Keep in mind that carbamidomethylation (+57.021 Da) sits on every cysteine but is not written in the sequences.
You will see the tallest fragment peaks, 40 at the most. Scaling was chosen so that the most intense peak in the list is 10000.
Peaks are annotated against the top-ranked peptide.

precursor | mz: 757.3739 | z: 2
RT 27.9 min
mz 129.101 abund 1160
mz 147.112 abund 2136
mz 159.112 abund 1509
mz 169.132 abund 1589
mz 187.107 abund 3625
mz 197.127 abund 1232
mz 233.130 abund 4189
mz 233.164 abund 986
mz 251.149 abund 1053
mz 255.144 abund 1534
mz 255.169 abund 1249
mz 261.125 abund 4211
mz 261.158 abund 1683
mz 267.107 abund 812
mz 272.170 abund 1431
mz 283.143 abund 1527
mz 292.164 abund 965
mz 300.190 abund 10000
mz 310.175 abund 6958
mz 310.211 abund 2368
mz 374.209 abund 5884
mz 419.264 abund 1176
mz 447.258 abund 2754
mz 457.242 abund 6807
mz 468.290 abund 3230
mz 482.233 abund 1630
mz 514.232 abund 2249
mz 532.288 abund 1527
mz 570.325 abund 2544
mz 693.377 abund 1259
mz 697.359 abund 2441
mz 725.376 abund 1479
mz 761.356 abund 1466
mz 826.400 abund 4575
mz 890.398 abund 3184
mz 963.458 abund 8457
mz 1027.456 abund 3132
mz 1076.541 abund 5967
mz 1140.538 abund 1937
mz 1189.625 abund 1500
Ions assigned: 272.170 is y2 +PR, 532.288 is y4 +LM[+15.9949], 761.356 is y6 +ND, 890.398 is y7 +E, 1027.456 is y8 +H, 514.232 is y8++, 1140.538 is y9 +L, 261.125 is b2 +M[+15.9949]L, 374.209 is b3 +I, 255.144 is y2-NH3, 468.290 is y4-CH4SO, 697.359 is y6-CH4SO, 826.400 is y7-CH4SO, 963.458 is y8-CH4SO, 482.233 is y8-CH4SO++, 1076.541 is y9-CH4SO, 1189.625 is y10-CH4SO, 197.127 is b2-CH4SO, 310.211 is b3-CH4SO, 233.130 is a2, 725.376 is precursor-CH4SO++
Possible sequences:
* M[+15.9949]LILHENDLM[+15.9949]PR (99%)
Modifications: oxidation on M1 and oxidation on M10 | Elemental formula: C64H108N18O20S2 | Intensity explained: 56% | Bonds covered: 7 of 11 | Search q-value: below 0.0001 | Protein match: Two component transcriptional regulator, winged helix family (Fjoh_3460, A5FEA3) | Location: 171-182

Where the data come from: Sample: Flavobacterium johnsoniae UW101. The sample: strain: UW101; material: soluble fraction; extract: SDS-PAGE gel bands, trypsin digest. Protein digestion was performed with trypsin. The experiment used Orbitrap Fusion Lumos as its mass spectrometer.